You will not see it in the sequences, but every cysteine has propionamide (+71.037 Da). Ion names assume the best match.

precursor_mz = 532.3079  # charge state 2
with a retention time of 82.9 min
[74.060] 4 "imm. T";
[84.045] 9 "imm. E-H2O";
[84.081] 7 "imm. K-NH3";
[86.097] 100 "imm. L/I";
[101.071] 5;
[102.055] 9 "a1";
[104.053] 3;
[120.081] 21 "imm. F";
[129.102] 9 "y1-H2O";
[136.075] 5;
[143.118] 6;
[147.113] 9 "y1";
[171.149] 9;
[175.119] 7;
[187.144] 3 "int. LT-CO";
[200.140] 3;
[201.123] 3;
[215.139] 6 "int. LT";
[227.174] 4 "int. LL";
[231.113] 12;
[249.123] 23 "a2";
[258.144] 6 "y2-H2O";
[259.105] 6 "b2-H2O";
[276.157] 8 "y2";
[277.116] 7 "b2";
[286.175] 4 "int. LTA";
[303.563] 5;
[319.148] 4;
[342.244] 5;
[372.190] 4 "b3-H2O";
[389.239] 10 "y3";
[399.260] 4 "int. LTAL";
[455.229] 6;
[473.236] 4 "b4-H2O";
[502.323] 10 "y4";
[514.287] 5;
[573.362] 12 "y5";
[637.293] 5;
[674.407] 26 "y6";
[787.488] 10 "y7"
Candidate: EFLTALLEK (confidence 0.99)
Mods: none
Monoisotopic mass: 1062.5961 Da
Precursor error: +4.8 ppm
Explained intensity: 79%
Backbone bonds with an ion: 7 of 8
Precursor neutral mass: 1062.601 Da
Residues whose order the peaks leave open: E1-F2

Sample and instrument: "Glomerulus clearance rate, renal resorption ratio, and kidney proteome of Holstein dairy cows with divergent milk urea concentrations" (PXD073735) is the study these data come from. The sample derives from Bos taurus. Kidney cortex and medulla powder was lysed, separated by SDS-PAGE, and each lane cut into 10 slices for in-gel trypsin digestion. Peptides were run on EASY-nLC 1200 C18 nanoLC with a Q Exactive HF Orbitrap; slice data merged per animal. Experimental condition: strain: German Holstein; material: kidney cortex and medulla; medium: total mixed ration, 15% crude protein. Proteolysis: trypsin. Instrument: Q Exactive HF.